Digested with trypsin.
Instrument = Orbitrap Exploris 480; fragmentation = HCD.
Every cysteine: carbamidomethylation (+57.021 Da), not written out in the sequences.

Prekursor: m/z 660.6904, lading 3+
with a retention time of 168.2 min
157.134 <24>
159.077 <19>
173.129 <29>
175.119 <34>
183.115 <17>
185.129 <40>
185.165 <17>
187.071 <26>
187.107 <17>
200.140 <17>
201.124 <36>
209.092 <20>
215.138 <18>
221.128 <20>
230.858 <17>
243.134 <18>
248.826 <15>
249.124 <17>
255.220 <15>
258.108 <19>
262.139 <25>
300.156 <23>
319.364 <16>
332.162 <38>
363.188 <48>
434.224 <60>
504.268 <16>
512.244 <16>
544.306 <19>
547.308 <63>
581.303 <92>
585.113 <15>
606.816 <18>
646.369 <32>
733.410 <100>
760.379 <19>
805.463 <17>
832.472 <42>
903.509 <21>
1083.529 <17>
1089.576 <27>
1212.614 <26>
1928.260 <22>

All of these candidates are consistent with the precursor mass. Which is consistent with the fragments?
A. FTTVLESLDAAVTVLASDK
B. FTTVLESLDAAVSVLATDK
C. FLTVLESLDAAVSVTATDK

Select B (FTTVLESLDAAVSVLATDK). Match counts for b and y ions: 6 for A, 10 for B and 5 for C.

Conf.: 99%
Fragment ions: 733.410 = y7, 547.308 = y5, 434.224 = y4, 363.188 = y3, 832.472 = y8, 185.129 = internal LA, 332.162 = b3-H2O, 201.124 = internal TV, 646.369 = y6, 173.129 = internal TV-CO, 1089.576 = y11, 187.071 = internal DA, 262.139 = y2, 157.134 = internal LA-CO, 300.156 = internal LDA, 903.509 = y9, 221.128 = a2, 159.077 = internal DA-CO, 760.379 = b7-H2O, 544.306 = b5-H2O, 258.108 = internal DAA, 243.134 = internal LE, 215.138 = internal LE-CO, 187.107 = internal VS, 249.124 = b2